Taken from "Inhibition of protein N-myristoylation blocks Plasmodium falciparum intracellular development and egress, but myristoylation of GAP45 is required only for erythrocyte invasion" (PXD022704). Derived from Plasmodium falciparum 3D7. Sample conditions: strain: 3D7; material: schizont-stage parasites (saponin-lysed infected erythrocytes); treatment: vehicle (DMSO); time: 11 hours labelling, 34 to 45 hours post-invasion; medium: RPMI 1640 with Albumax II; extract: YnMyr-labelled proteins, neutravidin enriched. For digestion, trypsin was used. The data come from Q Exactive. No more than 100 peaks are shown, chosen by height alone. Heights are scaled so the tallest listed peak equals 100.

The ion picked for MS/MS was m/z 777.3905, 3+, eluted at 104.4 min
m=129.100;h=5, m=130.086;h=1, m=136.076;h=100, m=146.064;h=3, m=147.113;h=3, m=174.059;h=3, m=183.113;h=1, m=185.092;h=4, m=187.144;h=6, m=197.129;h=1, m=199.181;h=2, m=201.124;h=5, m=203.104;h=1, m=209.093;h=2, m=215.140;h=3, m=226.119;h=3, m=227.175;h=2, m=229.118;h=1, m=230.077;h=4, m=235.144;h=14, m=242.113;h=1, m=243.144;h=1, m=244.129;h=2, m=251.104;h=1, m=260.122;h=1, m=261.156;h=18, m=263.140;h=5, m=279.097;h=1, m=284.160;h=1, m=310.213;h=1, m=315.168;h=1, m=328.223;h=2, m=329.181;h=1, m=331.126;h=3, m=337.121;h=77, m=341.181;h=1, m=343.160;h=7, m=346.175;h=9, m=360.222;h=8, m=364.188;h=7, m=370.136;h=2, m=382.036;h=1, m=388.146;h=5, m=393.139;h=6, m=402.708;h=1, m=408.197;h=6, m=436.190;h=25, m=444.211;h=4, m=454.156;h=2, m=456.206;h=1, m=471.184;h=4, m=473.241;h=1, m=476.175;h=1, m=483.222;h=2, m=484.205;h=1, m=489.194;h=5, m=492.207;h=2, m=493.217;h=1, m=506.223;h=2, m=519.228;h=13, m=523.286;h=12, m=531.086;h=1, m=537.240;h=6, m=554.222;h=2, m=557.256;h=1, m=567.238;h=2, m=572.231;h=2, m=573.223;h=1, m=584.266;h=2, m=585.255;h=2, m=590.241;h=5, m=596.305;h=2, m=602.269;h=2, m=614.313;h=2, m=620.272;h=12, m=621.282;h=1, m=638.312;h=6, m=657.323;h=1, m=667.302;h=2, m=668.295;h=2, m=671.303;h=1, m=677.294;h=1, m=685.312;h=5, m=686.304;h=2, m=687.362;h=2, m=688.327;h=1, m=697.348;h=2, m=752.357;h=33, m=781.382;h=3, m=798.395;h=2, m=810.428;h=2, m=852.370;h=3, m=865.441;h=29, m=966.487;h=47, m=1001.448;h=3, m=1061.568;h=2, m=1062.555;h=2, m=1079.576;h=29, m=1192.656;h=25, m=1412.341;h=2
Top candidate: [Acetyl]-MYVTTGTNDILLTINDYVNK
ID confidence: 99%
Explained intensity: 86%; Cleavages seen: 14 of 19; From protein: Ubiquitin-like domain-containing protein (PF3D7_0819600, Q8IB31); Position in protein: 1-20; Protein's organism: Plasmodium falciparum; Order not shown by the fragments: T5-I10
Fragment ions: 136.076 Imm-Y, 337.121 b2, 966.487 y8, 752.357 y6, 1079.576 y9, 865.441 y7, 1192.656 y10, 436.190 b3, 261.156 y2, 235.144 internal YV-CO, 519.228 b4-H2O, 523.286 y4, 620.272 b5-H2O, 346.175 internal YVT-H2O, 360.222 y3, 343.160 internal NDI, 364.188 internal YVT, 393.139 internal NDY, 537.240 b4, 408.197 a3, 187.144 internal LT-CO, 638.312 y5, 388.146 internal GTND, 263.140 internal YV, 201.124 internal VT, 230.077 internal ND, 444.211 internal TNDI, 185.092 internal TT-H2O, 215.140 internal LT, 331.126 internal TND, 174.059 b1, 146.064 a1, 147.113 y1, 492.207 internal NDYV, 244.129 y2-NH3, 1061.568 y9-H2O, 1062.555 y9-NH3, 328.223 internal LLT, 506.223 internal INDY, 199.181 internal IL-CO, 227.175 internal IL, 310.213 internal LLT-H2O, 279.097 internal DY, 242.113 internal TTG-H2O, 130.086 y1-NH3, 229.118 internal DI, 677.294 b6-H2O, 183.113 internal VT-H2O, 251.104 internal DY-CO, 197.129 internal LT-H2O, 329.181 internal TIN, 203.104 internal TT, 243.144 y2-H2O, 260.122 internal TTG